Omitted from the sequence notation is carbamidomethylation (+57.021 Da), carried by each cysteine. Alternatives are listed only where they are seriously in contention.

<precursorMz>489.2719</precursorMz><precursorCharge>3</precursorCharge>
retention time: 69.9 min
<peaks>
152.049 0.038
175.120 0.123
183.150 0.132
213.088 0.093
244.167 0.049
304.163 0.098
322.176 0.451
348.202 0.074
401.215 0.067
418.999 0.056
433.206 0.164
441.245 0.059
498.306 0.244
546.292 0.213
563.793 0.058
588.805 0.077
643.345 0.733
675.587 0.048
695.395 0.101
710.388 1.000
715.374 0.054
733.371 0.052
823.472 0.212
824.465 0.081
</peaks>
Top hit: RLVEPDLPIEER
Reliability: very strong, 99%
Mods: none
Cleavages seen: 7 of 11
Residues the ladder does not order: R1-E4, P5-D6
Explained peaks: 175.120 is y1; 304.163 is y2; 433.206 is y3; 546.292 is y4; 643.345 is y5; 322.176 is y5++; 498.306 is b4; 710.388 is b6; 823.472 is b7; 213.088 is internal PD

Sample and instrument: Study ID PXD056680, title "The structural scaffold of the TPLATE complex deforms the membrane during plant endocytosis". Taxonomy: Arabidopsis thaliana. Enzyme used for proteolysis: trypsin.